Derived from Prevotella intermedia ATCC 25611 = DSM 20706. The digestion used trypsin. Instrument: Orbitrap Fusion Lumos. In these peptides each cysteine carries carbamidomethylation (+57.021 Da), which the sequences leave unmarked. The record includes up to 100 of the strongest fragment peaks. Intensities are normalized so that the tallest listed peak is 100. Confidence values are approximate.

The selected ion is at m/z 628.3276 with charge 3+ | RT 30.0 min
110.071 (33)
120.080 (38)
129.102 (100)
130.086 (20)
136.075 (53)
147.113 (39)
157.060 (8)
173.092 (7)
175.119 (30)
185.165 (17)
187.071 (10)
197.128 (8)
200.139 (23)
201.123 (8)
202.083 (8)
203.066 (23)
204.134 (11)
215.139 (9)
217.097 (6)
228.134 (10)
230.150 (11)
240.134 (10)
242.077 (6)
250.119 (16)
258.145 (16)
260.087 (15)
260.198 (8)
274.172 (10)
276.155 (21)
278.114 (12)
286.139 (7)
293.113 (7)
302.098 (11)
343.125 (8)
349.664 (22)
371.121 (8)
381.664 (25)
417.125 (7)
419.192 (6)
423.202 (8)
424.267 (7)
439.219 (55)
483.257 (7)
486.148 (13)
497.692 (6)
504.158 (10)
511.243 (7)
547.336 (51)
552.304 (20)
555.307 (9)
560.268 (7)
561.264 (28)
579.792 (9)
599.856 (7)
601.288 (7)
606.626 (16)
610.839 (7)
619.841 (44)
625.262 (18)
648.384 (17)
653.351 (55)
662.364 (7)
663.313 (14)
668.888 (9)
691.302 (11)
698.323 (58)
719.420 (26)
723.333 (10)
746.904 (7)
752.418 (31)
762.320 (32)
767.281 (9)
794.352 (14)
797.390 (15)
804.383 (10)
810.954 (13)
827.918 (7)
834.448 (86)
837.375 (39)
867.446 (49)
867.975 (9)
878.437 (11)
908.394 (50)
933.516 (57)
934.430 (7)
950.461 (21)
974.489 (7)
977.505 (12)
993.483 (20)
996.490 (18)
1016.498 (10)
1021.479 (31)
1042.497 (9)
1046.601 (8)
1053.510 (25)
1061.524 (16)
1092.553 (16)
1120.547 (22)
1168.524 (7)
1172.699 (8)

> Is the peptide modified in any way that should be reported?
No, nothing to report.

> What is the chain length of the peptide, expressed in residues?
16 residues.

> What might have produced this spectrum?
1) TKESNYNIVDATPFKR, 99%

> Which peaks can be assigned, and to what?
834.448 (y7), 933.516 (y8), 653.351 (y11-H2O++), 136.075 (Imm-Y), 547.336 (y4), 837.375 (b7), 120.080 (Imm-F), 175.119 (y1), 719.420 (y6), 950.461 (b8), 648.384 (y5), 230.150 (b2), 274.172 (y4++), 723.333 (b6), 1046.601 (y9), 560.268 (b5), 662.364 (y11++), 286.139 (int VDA), 419.192 (b7++)

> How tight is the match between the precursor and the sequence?
From the calculated m/z, 628.3268, an error of +1.3 ppm follows.